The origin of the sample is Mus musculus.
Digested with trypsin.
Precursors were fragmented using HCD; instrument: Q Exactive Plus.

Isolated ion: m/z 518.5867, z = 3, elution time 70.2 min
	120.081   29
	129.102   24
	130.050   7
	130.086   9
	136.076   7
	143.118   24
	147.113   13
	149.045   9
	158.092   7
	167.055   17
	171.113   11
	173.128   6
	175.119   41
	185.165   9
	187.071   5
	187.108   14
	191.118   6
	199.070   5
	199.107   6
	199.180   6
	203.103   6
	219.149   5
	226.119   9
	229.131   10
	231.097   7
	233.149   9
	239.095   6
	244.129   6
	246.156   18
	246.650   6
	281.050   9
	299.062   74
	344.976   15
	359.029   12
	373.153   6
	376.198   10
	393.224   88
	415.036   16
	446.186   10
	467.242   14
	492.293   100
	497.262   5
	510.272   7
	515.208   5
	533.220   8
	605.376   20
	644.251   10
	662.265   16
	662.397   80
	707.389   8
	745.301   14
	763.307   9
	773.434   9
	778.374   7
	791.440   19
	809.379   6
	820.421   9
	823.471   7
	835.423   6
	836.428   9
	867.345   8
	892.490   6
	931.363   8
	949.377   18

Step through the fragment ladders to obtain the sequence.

For precursor m/z 518.5867 and charge 3+: neutral mass 1552.738 Da.

y-ion ladder, read starting at the C-terminus, from H2O plus a proton (19.018):
y1 175.119: +156.101 = R
y2 246.156: +71.037 = A
y3 393.224: +147.068 = F
y4 492.293: +99.069 = V
y5 605.376: +113.083 = L/I
y6 662.397: +57.021 = G
y7 791.440: +129.043 = E
y8 892.490: +101.050 = T
MH+ - last y ion: 661.26 = an unresolved gap

The b series is read from the N-terminus and starts from a proton (1.007):
b2 244.129: +243.122 = a mass that would fit D + K, or R + S
b4 446.186: +202.057 = a mass that would fit D + S
b5 533.220: +87.034 = S
b6 662.265: +129.045 = E
b7 763.307: +101.042 = T
b? 949.377: +186.070 = a mass that would fit W, or A + D, or E + G

That gives {243.122}{202.057}SETEGLVFAR; these steps do not settle the rest. I and L are not distinguished.

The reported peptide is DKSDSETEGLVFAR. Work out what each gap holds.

243.122 = DK (calculated 243.122)
202.057 = SD (calculated 202.059)
The peptide's calculated mass is 1552.737 Da.

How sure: confident, 98%
Peaks accounted for:
120.081,immonium F
143.118,internal GL-CO
158.092,y1-NH3
171.113,internal GL
175.119,y1
187.071,internal EG
203.103,internal ET-CO
226.119,b2-H2O
229.131,y2-NH3
231.097,internal ET
244.129,b2
246.156,y2
246.650,y4(2+)
373.153,b7-H2O(2+)
376.198,y3-NH3
393.224,y3
446.186,b4
492.293,y4
515.208,b5-H2O
533.220,b5
605.376,y5
644.251,b6-H2O
662.265,b6
662.397,y6
745.301,b7-H2O
763.307,b7
773.434,y7-H2O
791.440,y7
892.490,y8
931.363,b9-H2O
949.377,b9